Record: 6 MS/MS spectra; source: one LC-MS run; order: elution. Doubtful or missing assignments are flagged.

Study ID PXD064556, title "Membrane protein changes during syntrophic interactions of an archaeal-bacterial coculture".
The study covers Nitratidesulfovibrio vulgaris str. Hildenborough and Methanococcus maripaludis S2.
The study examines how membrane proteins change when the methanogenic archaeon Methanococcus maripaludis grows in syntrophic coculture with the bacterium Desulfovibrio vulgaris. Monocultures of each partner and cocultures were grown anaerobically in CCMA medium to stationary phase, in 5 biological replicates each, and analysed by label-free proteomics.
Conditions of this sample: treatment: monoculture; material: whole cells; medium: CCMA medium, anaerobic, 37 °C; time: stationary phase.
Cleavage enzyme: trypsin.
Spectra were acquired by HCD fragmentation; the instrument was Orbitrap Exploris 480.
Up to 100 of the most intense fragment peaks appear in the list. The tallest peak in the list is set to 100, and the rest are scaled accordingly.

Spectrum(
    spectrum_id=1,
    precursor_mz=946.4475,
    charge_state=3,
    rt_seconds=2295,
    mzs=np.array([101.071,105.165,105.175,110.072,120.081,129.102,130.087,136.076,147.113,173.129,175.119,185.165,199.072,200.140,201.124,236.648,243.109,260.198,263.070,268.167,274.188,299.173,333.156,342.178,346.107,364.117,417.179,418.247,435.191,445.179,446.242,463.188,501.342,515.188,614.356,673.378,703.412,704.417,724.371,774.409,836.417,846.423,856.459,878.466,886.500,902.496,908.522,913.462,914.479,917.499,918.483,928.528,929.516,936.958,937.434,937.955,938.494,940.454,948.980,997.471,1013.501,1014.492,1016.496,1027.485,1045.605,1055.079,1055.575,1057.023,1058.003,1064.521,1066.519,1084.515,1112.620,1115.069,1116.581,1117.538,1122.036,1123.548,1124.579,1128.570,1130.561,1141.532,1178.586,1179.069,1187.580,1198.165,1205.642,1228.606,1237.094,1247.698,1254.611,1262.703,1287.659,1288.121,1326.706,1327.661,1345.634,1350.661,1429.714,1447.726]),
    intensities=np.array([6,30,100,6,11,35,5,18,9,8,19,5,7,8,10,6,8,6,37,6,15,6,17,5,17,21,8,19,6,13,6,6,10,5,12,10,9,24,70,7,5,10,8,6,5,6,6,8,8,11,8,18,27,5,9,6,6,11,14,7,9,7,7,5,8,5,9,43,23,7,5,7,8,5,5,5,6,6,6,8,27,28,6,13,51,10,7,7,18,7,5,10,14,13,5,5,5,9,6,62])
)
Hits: {"M(ox)DTVNFSEADYNEMKKMLGDQLLK selected as M+1": "95%"}
Protein's organism: Methanococcus maripaludis
Peak annotations: imm(Q) = 101.071; imm(F) = 120.081; y1-H2O = 129.102; y1-NH3 = 130.087; imm(Y) = 136.076; y1 = 147.113; b2-CH4SO = 199.072; y2 = 260.198; b2 = 263.070; b3-H2O = 346.107; b3 = 364.117; MLGD internal = 417.179; a4 = 435.191; b4-H2O = 445.179; b4 = 463.188; y4 = 501.342; y6 = 673.378; y13^2+ = 774.409; y15^2+ = 913.462; y8 = 917.499; parent-NH3^3+ = 940.454; y16^2+ = 948.980; y17^2+ = 1013.501; y9 = 1045.605; y18^2+ = 1057.023; y19-NH3^2+ = 1122.036; y19^2+ = 1130.561; y20-H2O^2+ = 1178.586; y20-NH3^2+ = 1179.069; y20^2+ = 1187.580; y21-NH3^2+ = 1228.606; y21^2+ = 1237.094; b23^2+ = 1345.634

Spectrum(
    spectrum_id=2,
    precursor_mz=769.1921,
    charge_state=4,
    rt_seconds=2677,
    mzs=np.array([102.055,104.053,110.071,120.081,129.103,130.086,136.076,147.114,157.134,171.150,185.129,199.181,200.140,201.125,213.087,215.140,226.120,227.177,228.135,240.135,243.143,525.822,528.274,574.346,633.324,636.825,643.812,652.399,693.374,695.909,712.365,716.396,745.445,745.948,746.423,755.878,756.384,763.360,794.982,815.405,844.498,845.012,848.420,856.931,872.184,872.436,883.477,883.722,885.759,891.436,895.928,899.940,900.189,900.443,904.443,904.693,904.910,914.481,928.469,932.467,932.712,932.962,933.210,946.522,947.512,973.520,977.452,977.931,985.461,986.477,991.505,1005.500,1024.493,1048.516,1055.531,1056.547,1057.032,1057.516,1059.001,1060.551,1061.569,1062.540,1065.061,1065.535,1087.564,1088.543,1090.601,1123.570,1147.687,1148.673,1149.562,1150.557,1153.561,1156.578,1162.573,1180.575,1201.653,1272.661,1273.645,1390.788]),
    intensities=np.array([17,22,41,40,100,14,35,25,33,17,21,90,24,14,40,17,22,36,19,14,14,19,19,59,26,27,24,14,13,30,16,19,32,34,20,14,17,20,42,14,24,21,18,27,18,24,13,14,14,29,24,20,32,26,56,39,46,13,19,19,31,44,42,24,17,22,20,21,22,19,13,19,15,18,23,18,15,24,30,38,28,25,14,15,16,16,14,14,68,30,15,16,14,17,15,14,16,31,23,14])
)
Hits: {"ALDYLKEINPDIVVVSGVPHALLIENLK selected as M+1": "90%"}
Protein's organism: Methanococcus maripaludis
Peak annotations: imm(E) = 102.055; imm(H) = 110.071; y1-H2O = 129.103; y1-NH3 = 130.086; imm(Y) = 136.076; y1 = 147.114; a2 = 157.134; b2 = 185.129; y4-H2O^2+ = 243.143; y9^2+ = 525.822; y10^2+ = 574.346; b11^2+ = 636.825; y12^2+ = 652.399; b12^2+ = 693.374; y13^2+ = 695.909; y14^2+ = 745.445; y14^2+ isotope = 745.948; y15^2+ = 794.982; y16^2+ = 844.498; b8 = 946.522; b9 = 1060.551; y10 = 1147.687; b11 = 1272.661; y13 = 1390.788

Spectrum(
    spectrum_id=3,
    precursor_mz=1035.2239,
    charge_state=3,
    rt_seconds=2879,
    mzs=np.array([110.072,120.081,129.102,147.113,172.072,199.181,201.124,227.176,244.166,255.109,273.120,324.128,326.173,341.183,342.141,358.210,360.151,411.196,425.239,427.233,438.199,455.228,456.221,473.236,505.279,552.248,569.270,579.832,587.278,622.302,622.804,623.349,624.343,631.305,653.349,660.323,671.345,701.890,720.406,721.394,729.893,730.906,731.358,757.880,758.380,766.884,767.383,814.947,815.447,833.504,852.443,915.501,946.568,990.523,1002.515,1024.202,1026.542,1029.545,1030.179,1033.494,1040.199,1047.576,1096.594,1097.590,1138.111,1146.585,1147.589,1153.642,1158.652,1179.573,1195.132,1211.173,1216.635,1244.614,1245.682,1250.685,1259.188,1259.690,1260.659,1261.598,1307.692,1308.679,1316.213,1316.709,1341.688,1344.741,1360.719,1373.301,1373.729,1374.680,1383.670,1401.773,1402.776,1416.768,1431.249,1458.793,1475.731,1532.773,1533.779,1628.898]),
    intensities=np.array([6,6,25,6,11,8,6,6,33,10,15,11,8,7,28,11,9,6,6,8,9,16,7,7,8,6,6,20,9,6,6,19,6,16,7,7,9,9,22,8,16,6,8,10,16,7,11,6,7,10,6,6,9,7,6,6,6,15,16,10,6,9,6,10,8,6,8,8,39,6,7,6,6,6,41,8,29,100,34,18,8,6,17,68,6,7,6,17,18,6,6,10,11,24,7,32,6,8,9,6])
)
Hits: {"NGTSINPDLVIDLTGIGGVSPDLISKFNPK + a sodium ion in place of a proton (+21.982 Da) (site open)": "90%"}
Protein's organism: Methanococcus maripaludis
Peak annotations: imm(F) = 120.081; y1-H2O = 129.102; y1 = 147.113; b2 = 172.072; LI-CO internal = 199.181; SI internal = 201.124; LI internal = 227.176; y2 = 244.166; b3-H2O = 255.109; b3 = 273.120; PDL internal = 326.173; y3-NH3 = 341.183; b4-H2O = 342.141; y3 = 358.210; b4 = 360.151; b5-H2O = 455.228; b5 = 473.236; y4 = 505.279; b6-H2O = 569.270; y10^2+ = 579.832; b6 = 587.278; y11^2+ = 623.349; y6 = 720.406; y14-NH3^2+ = 721.394; y14^2+ = 729.893; y16^2+ = 814.947; y16^2+ isotope = 815.447; y7 = 833.504; y8 = 946.568; parent-NH3^3+ = 1029.545; b10 = 1033.494; b11 = 1146.585; b11 isotope = 1147.589; y10 = 1158.652; y11 = 1245.682; y24-NH3^2+ = 1250.685; y24^2+ = 1259.188; b12 = 1261.598; y25-NH3^2+ = 1307.692; y25^2+ = 1316.213; y12 = 1344.741; b27^2+ = 1373.729; b13 = 1374.680; y13 = 1401.773; y13 isotope = 1402.776; y14 = 1458.793; b14 = 1475.731; b15 = 1532.773; b15 isotope = 1533.779; y16 = 1628.898

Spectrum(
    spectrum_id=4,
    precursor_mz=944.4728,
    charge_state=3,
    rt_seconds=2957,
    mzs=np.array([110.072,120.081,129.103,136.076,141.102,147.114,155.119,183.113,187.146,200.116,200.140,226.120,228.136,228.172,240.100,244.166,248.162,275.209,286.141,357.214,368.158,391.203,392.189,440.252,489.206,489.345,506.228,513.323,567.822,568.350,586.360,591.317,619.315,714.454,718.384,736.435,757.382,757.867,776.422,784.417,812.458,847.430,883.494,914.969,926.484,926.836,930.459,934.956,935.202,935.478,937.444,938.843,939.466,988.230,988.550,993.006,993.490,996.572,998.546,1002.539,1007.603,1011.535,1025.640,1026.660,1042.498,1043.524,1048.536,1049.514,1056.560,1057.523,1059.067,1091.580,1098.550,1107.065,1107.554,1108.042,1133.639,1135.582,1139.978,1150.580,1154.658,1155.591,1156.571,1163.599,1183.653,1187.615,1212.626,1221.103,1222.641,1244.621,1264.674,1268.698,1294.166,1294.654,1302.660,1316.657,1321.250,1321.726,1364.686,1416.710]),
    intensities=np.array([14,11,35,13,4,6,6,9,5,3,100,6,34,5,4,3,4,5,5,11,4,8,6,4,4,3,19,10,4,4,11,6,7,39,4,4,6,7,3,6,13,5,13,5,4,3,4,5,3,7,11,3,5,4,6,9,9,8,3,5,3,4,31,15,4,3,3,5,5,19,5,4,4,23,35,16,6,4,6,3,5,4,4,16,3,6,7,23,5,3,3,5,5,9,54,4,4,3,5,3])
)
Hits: {"NIYDIVEVGMMEFNEPTIPQTIKK and a sodium ion in place of a proton (+21.982 Da), position not fixed by the fragments": "90%"}
Protein's organism: Methanococcus maripaludis
Peak annotations: imm(F) = 120.081; y1-H2O = 129.103; imm(Y) = 136.076; y1 = 147.114; a2 = 200.140; PQ internal = 226.120; b2 = 228.136; y2 = 275.209; EVG internal = 286.141; b3 = 391.203; TIPQ internal = 440.252; b4-NH3 = 489.206; y4 = 489.345; b4 = 506.228; y9^2+ = 513.323; PQTIK internal = 568.350; a5 = 591.317; b5 = 619.315; y6 = 714.454; b6 = 718.384; b7 = 847.430; y15^2+ = 914.969; y16-NH3^2+ = 934.956; y17^2+ = 993.006; y9 = 1025.640; y18-H2O^2+ = 1048.536; y18^2+ = 1057.523; y19-NH3^2+ = 1098.550; y19^2+ = 1107.065; y20^2+ = 1163.599; y21^2+ = 1221.103; y22^2+ = 1302.660

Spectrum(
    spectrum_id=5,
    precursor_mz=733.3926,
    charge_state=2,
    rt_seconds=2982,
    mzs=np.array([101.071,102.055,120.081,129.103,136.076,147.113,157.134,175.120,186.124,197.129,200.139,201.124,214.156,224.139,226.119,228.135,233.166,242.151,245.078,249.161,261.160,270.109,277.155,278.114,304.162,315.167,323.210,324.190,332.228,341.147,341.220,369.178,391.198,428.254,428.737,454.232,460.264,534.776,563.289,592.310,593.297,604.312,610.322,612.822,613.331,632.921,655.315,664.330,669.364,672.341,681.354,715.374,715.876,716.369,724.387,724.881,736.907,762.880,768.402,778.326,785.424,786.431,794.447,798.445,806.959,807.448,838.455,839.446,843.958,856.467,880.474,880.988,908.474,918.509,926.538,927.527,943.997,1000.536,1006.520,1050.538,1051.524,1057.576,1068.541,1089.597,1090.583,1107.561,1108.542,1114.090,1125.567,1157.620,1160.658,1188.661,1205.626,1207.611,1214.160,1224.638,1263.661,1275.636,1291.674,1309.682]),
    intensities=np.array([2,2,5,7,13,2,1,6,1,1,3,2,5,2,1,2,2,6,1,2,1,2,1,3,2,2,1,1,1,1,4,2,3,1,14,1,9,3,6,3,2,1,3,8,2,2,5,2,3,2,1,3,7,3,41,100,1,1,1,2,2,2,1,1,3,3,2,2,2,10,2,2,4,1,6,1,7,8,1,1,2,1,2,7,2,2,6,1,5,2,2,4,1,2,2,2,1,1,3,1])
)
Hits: {"QLVGPDALPDRER": "99%"}
Mass error: +1.5 ppm | Protein's organism: Methanococcus maripaludis
Peak annotations: a1 = 101.071; imm(E) = 102.055; y1 = 175.120; a2 = 214.156; b2-H2O = 224.139; b2 = 242.151; GPD internal = 270.109; y2 = 304.162; b3-H2O = 323.210; b3-NH3 = 324.190; GPDA internal = 341.147; b3 = 341.220; VGPD internal = 369.178; y7^2+ = 428.737; y3 = 460.264; y9^2+ = 534.776; y10^2+ = 563.289; b6-H2O = 592.310; b6-NH3 = 593.297; y11-NH3^2+ = 604.312; b6 = 610.322; y11^2+ = 612.822; y5-NH3 = 655.315; b7-NH3 = 664.330; y12^2+ = 669.364; y5 = 672.341; b7 = 681.354; parent-H2O^2+ = 724.387; parent-NH3^2+ = 724.881; y6-NH3 = 768.402; y6 = 785.424; b8 = 794.447; y7-H2O = 838.455; y7-NH3 = 839.446; y7 = 856.467; b10 = 1006.520; y9-H2O = 1050.538; y9-NH3 = 1051.524; y9 = 1068.541; y10-H2O = 1107.561; y10-NH3 = 1108.542; y10 = 1125.567; y11-NH3 = 1207.611; y11 = 1224.638; b12 = 1291.674

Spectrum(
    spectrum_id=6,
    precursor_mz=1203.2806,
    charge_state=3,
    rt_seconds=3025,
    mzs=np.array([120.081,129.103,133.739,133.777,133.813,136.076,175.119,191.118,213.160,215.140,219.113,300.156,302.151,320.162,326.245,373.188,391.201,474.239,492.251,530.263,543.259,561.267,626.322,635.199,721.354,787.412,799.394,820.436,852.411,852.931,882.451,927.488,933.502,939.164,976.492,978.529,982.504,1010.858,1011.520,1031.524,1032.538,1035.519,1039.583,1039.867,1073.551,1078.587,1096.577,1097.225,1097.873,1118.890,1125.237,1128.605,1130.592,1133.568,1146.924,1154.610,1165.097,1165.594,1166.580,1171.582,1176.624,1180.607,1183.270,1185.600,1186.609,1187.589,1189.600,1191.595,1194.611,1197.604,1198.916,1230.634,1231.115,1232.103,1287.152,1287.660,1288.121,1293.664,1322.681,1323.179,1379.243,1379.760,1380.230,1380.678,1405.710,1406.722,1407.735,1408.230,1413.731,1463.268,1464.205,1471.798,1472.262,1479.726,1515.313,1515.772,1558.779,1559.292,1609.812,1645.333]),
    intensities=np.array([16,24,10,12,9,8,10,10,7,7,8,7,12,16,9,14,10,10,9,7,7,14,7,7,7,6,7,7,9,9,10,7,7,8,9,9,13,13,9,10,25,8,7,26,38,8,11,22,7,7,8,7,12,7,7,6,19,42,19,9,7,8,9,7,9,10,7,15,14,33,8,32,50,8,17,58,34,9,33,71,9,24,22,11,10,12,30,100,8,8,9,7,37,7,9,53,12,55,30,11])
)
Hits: {"AFTATSSQGLALMHEVLFSAAGMRVPVVMMNANR": "75%", "AFTATSSQGLALMHEVLFAAAGM(ox)RVPVVMMNANR": "10%"}
Peak annotations (best match): imm(F) = 120.081; y1 = 175.119; a2 = 191.118; b2 = 219.113; b3-H2O = 302.151; b3 = 320.162; b4-H2O = 373.188; b4 = 391.201; y4 = 474.239; b5 = 492.251; b6-H2O = 561.267; y18^2+ = 982.504; y9 = 1031.524; b11 = 1035.519; y20^2+ = 1096.577; y10 = 1130.592; y21^2+ = 1165.097; y21^2+ isotope = 1165.594; parent-NH3^3+ = 1197.604; y22^2+ = 1230.634; b24-NH3^2+ = 1231.115; y23^2+ = 1287.152; y24^2+ = 1322.681; y24^2+ isotope = 1323.179; y25^2+ = 1379.243; y26^2+ = 1407.735; y27-NH3^2+ = 1463.268; y29^2+ = 1558.779; b30-NH3^2+ = 1559.292